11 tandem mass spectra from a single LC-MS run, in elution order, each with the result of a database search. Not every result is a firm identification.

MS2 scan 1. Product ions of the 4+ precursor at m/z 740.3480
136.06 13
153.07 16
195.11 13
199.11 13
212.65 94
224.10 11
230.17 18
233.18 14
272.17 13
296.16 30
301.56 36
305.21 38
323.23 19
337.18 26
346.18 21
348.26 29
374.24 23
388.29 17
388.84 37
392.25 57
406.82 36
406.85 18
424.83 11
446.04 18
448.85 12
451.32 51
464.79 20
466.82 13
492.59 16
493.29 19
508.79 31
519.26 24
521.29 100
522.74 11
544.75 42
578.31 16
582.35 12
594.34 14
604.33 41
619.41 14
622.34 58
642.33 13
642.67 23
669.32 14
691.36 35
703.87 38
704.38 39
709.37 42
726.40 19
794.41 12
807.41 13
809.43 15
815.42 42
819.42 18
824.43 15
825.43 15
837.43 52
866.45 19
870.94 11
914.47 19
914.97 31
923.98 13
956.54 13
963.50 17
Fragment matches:
272.17: y2
582.35: y5
508.79: y9^2
392.25: b1
521.29: b2
622.34: b3
709.37: b4
837.43: b5
703.87: y13-H3PO4^2
824.43: y16-H3PO4^2
604.33: b3-H2O
691.36: b4-H2O
819.42: b5-H2O
493.29: a2
594.34: a3
809.43: a5
305.21: tag ion
704.38: y13-H3PO4^2 M+1
Best candidate: (tmtpro)-SETSQPPT(ph)PGSPSHS(ph)PLHSGPRPR with an M+1 precursor (45%); else (tmtpro)-SETSQPPT(ph)PGSPS(ph)HSPLHSGPRPR with an M+1 precursor (15%); else (tmtpro)-SETSQPPTPGS(ph)PSHS(ph)PLHSGPRPR with an M+1 precursor (15%); else (tmtpro)-SETSQPPTPGS(ph)PS(ph)HSPLHSGPRPR with an M+1 precursor (5%); else anything else (20%)
From protein: Tau-tubulin kinase 1 (Ttbk1, Q6PCN3)
Residues: 628-651
Precursor neutral mass: 2957.363 Da (M+1 peak)

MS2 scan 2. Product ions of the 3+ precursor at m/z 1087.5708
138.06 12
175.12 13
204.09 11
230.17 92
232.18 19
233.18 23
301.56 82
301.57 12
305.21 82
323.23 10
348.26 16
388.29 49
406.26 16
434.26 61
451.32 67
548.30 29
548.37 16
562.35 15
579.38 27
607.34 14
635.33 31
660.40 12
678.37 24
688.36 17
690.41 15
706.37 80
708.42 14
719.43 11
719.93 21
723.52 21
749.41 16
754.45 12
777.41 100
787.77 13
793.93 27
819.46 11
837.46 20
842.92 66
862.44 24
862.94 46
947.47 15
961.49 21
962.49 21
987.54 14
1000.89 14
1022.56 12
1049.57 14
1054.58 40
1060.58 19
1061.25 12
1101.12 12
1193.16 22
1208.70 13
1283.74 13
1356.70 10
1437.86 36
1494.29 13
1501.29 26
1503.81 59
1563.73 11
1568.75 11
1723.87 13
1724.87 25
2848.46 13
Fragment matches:
451.32: y1
579.38: y2
708.42: y3
837.46: y4
1437.86: y7
719.43: y7^2
434.26: b1
548.30: b2
635.33: b3
706.37: b4
777.41: b5
961.49: b7
562.35: y2-NH3
690.41: y3-H2O
819.46: y4-H2O
793.93: y8-H2O^2
688.36: b4-H2O
1723.87: b15-H3PO4
862.44: b15-H3PO4^2
406.26: a1
607.34: a3
678.37: a4
749.41: a5
987.54: int(PAK(tmtpro)EEQ)
305.21: tag ion
719.93: y7^2 M+1
862.94: b15-H3PO4^2 M+1
962.49: b7 M+1
1724.87: b15-H3PO4 M+1
Best candidate: (tmtpro)-ENSAAPSPGRPQSAS(ph)PAK(tmtpro)EEQK(tmtpro) with an M+2 precursor (90%); else (tmtpro)-ENSAAPSPGRPQS(ph)ASPAK(tmtpro)EEQK(tmtpro) with an M+2 precursor (5%)
PTMs: a TMTpro tag on the N-terminus, phosphorylation on S15, a TMTpro tag on K18 and a TMTpro tag on K22
From protein: Paralemmin-1 (Palm, Q9Z0P4)
Residues: 110-131
Precursor neutral mass: 3259.691 Da (M+2 peak)

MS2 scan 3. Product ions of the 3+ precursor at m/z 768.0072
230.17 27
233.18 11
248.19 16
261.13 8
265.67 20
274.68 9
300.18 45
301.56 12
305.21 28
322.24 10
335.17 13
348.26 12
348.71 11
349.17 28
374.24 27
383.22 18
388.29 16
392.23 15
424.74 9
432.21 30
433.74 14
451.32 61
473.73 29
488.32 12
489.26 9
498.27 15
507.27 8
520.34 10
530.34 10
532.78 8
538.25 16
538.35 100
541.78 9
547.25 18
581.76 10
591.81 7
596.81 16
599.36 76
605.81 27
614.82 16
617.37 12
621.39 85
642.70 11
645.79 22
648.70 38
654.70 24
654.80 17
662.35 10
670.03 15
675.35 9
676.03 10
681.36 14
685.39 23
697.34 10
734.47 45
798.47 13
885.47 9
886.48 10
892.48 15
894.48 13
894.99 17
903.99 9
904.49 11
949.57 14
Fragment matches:
451.32: y1
538.35: y2
685.39: y3
798.47: y4
520.34: y2-H2O
621.39: y3-CH4SO
734.47: y4-CH4SO
530.34: b2-H3PO4
265.67: b2-H3PO4^2
697.34: b3-H3PO4
349.17: b3-H3PO4^2
305.21: tag ion
Best candidate: (tmtpro)-S(ph)RS(ph)PSTES(ph)QLM(ox)SK(tmtpro) (45%); else (tmtpro)-S(ph)RS(ph)PS(ph)TESQLM(ox)SK(tmtpro) (20%); else (tmtpro)-S(ph)RS(ph)PST(ph)ESQLM(ox)SK(tmtpro) (20%)
From protein: Beta-adducin (Add2, Q9QYB8)
Residues: 528-540
Precursor neutral mass: 2301.000 Da

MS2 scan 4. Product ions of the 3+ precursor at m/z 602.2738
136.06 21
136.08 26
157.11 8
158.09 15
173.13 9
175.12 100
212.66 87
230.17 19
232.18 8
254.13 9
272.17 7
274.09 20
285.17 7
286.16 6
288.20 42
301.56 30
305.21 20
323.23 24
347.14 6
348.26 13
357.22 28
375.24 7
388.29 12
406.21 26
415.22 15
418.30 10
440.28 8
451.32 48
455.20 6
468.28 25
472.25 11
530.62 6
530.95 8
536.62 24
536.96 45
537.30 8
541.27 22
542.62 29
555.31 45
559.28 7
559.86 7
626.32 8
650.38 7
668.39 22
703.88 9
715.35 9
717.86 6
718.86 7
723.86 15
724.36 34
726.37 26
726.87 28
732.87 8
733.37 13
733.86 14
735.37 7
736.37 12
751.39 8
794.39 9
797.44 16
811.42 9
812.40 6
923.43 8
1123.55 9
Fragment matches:
175.12: y1
288.20: y2
455.20: y3
468.28: b1
555.31: b2
668.39: b3
797.44: b4
157.11: y1-H2O
158.09: y1-NH3
357.22: y3-H3PO4
472.25: y4-H3PO4
537.30: b2-H2O
650.38: b3-H2O
626.32: b9-H3PO4^2
440.28: a1
136.08: imm Y
305.21: tag ion
Best candidate: (tmtpro)-YSLEGGRS(ph)DS(ph)LR with an M+1 precursor (98%)
PTMs: a TMTpro tag on the N-terminus, phosphorylation on S8 and phosphorylation on S10
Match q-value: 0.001
From protein: Ankyrin-2 (Ank2, Q8C8R3)
Residues: 889-900
Precursor neutral mass: 1803.800 Da (M+1 peak)

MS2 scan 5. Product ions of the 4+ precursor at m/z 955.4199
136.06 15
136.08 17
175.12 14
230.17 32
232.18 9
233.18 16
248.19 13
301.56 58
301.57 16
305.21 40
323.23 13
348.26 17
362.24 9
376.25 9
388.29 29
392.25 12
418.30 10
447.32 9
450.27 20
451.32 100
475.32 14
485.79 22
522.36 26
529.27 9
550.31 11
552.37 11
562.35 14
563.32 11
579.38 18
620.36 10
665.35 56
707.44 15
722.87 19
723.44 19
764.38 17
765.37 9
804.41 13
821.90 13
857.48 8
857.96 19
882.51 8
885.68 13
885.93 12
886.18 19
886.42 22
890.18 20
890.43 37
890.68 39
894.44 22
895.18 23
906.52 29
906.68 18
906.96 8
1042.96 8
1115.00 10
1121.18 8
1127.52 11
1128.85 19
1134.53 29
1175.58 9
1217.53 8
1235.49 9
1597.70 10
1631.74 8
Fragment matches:
451.32: y1
522.36: y2
485.79: y5^2
550.31: y6^2
665.35: y8^2
722.87: y9^2
362.24: b1
475.32: b2
764.38: y10-H3PO4^2
821.90: y11-H3PO4^2
886.42: y12-H3PO4^2
447.32: a2
136.08: imm Y
305.21: tag ion
Best candidate: (tmtpro)-GLM(ox)AGGRPEGQY(ph)SEDEDT(ph)DTEEYREAK(tmtpro) with an M+1 precursor (45%); else (tmtpro)-GLM(ox)AGGRPEGQYS(ph)EDEDT(ph)DTEEYREAK(tmtpro) with an M+1 precursor (45%)
From protein: Chaperone Ric-8A (Ric8a, Q3TIR3)
Residues: 423-449
Precursor neutral mass: 3817.650 Da (M+1 peak)

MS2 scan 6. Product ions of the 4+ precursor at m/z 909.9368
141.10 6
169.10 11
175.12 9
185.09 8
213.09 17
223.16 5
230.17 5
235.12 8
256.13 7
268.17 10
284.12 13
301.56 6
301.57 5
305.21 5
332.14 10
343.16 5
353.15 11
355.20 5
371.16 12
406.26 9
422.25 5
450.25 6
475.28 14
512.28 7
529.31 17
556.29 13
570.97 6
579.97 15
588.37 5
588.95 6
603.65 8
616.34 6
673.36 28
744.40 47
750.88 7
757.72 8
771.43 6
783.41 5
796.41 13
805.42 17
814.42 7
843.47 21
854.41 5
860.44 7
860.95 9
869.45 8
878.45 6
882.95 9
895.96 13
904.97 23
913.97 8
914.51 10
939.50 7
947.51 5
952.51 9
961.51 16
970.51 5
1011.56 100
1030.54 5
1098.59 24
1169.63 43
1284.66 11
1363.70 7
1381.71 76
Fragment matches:
175.12: y1
529.31: y5
616.34: y6
673.36: y7
744.40: y8
843.47: y9
914.51: y10
1011.56: y11
1098.59: y12
1169.63: y13
1284.66: y14
1381.71: y15
406.26: b1
512.28: y5-NH3
1363.70: y15-H2O
750.88: y16-H2O^2
878.45: y19-H2O^2
475.28: b2-H3PO4
588.37: b3-H3PO4
854.41: b12-H3PO4^2
141.10: int(PA-CO)
169.10: int(PA)
185.09: int(SP)
213.09: int(PD)
235.12: int(HP)
256.13: int(ASP)
268.17: int(PAV)
284.12: int(PDA)
355.20: int(SPAV)
371.16: int(PDAS)
305.21: tag ion
Best candidate: (tmtpro)-TS(ph)INS(ph)LRSEHTN(deam)GAALHPDASPAVAGSPAVSR with an M+1 precursor (80%); else (tmtpro)-TS(ph)IN(deam)S(ph)LRSEHTNGAALHPDASPAVAGSPAVSR with an M+1 precursor (5%)
From protein: Junctophilin-3 (Jph3, Q9ET77)
Residues: 162-193
Precursor neutral mass: 3635.718 Da (M+1 peak)

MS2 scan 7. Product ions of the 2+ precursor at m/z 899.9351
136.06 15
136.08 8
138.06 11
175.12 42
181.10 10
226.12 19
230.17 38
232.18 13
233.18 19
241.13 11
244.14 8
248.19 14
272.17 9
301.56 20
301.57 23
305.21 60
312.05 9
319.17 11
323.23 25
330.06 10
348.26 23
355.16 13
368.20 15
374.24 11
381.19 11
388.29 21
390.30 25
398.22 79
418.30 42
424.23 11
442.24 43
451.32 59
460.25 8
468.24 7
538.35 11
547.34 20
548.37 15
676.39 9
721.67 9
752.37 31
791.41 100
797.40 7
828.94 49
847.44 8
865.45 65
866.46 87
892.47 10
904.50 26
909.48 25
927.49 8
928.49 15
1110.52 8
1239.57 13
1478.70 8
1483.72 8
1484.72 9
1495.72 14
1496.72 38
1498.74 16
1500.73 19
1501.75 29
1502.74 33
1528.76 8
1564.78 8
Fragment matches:
175.12: y1
418.30: b1
547.34: b2
676.39: b3
791.41: b4
904.50: b5
244.14: y2-H3PO4
442.24: y4-H3PO4
909.48: y8-H3PO4
390.30: a1
355.16: int(PQE)
468.24: int(LPQE)
305.21: tag ion
Best candidate: (tmtpro)-LEEDLPQEPTS(ph)R with an M+1 precursor (80%); else (tmtpro)-LEEDLPQEPT(ph)SR with an M+1 precursor (5%)
From protein: Alpha-adducin (Add1, Q9QYC0)
Residues: 618-629
Precursor neutral mass: 1797.856 Da (M+1 peak)

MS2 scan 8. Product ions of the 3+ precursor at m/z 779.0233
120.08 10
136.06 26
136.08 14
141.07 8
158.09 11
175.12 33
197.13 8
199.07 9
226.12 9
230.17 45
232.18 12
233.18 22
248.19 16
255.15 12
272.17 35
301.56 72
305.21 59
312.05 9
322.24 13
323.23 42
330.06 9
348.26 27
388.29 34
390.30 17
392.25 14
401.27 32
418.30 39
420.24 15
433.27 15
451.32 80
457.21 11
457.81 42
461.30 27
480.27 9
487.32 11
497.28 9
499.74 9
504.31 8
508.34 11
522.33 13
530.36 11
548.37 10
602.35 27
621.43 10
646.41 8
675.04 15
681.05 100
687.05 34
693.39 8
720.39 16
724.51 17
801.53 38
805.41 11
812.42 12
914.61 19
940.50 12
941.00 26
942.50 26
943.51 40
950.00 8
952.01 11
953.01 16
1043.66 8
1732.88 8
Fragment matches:
175.12: y1
272.17: y2
801.53: y4
401.27: y4^2
914.61: y5
457.81: y5^2
1043.66: y6
522.33: y6^2
418.30: b1
158.09: y1-NH3
255.15: y2-NH3
487.32: b2-H3PO4
602.35: b3-H3PO4
390.30: a1
305.21: tag ion
Best candidate: (tmtpro)-IS(ph)DS(ph)ES(ph)EELPK(tmtpro)PR (95%)
PTMs: a TMTpro tag on the N-terminus, phosphorylation on S2, phosphorylation on S4, phosphorylation on S6 and a TMTpro tag on K11
Error: +1.6 ppm
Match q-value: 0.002
From protein: Protein IWS1 homolog (Iws1, Q8C1D8)
Residues: 182-194
Precursor neutral mass: 2334.048 Da

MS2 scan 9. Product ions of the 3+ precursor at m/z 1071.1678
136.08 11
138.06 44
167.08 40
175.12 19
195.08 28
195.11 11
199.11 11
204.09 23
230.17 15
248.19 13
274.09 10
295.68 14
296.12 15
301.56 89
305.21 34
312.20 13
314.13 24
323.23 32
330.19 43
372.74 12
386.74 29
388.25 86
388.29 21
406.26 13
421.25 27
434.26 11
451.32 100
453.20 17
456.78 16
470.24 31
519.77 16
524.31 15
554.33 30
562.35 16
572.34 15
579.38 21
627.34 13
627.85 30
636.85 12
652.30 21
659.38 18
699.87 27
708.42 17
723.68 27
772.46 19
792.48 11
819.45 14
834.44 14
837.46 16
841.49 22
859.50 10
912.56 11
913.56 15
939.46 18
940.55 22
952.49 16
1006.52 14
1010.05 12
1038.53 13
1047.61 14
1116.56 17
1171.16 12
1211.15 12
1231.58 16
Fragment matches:
451.32: y1
579.38: y2
708.42: y3
837.46: y4
952.49: y5
434.26: b1
295.68: b2^2
819.45: y4-H2O
659.38: b3-H3PO4
330.19: b3-H3PO4^2
772.46: b4-H3PO4
386.74: b4-H3PO4^2
939.46: b5-H3PO4
470.24: b5-H3PO4^2
1038.53: b6-H3PO4
519.77: b6-H3PO4^2
406.26: a1
296.12: int(PTD-H2O)
314.13: int(PTD)
136.08: imm Y
305.21: tag ion
Best candidate: (tmtpro)-ERS(ph)LS(ph)VPTDSGVTSVDYDEEQK(tmtpro) with an M+2 precursor (95%)
PTMs: a TMTpro tag on the N-terminus, phosphorylation on S3, phosphorylation on S5 and a TMTpro tag on K22
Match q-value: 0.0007
From protein: NHS-like protein 2 (Nhsl2, B1AXH1)
Residues: 495-516
Precursor neutral mass: 3210.482 Da (M+2 peak)

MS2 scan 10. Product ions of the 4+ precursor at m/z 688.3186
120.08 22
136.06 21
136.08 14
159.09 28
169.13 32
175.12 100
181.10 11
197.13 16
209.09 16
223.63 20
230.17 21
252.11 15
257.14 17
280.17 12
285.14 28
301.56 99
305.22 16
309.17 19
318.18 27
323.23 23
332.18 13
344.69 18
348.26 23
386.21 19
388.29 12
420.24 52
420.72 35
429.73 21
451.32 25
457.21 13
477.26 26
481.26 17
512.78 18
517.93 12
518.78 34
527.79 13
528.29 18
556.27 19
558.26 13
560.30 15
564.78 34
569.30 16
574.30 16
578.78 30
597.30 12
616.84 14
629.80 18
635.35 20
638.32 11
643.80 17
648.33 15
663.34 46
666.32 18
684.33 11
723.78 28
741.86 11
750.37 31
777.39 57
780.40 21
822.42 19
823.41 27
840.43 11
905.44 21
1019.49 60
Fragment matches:
175.12: y1
223.63: y3^2
344.69: y5^2
420.24: b1
477.26: b2
663.34: b3
777.39: b4
905.44: b5
1019.49: b6
578.78: b7^2
558.26: y4-NH3
386.21: y6-H3PO4^2
429.73: y7-H3PO4^2
527.79: y9-H3PO4^2
643.80: b8-NH3^2
750.37: b10-H3PO4^2
635.35: a3
120.08: imm F
159.09: imm W
305.22: tag ion
528.29: y9-H3PO4^2 M+1
Best candidate: (tmtpro)-DGWNQNHFIT(ph)PVST(ph)LERDR with an M+1 precursor (80%); else (tmtpro)-DGWNQNHFIT(ph)PVS(ph)TLERDR with an M+1 precursor (15%)
From protein: Plakophilin-4 (Pkp4, Q68FH0)
Residues: 1003-1021
Precursor neutral mass: 2749.245 Da (M+1 peak)

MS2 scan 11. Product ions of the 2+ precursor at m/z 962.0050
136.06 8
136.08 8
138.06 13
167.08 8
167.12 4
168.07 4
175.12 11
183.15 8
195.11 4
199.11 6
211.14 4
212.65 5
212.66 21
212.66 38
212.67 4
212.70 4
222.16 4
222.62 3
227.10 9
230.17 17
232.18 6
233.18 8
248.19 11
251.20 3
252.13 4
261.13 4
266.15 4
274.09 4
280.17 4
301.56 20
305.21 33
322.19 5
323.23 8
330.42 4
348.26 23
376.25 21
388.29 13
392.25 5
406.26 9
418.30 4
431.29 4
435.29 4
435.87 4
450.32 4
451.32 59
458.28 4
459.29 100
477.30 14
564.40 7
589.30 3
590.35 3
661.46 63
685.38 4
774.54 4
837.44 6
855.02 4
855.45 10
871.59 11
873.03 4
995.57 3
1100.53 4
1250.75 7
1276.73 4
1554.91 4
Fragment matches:
451.32: y1
564.40: y2
661.46: y3
774.54: y4
871.59: y5
376.25: b1
459.29: b2-H3PO4
685.38: b4-H3PO4
348.26: a1
183.15: int(PL-CO)
199.11: int(PE-CO)
211.14: int(PL)
227.10: int(PE)
305.21: tag ion
Best candidate: (tmtpro)-AT(ph)PETS(ph)PLPLK(tmtpro) with an M+1 precursor (45%); else (tmtpro)-ATPET(ph)S(ph)PLPLK(tmtpro) with an M+1 precursor (30%); else (tmtpro)-AT(ph)PET(ph)SPLPLK(tmtpro) with an M+1 precursor (10%); else anything else (15%)
From protein: GRB2-associated and regulator of MAPK protein (Garem1, Q3UFT3)
Residues: 737-747
Precursor neutral mass: 1921.995 Da (M+1 peak)

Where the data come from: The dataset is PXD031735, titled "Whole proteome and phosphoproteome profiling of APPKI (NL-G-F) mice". The analysed material came from Mus musculus. The digestion used trypsin. Precursors were fragmented using HCD; instrument: Q Exactive HF.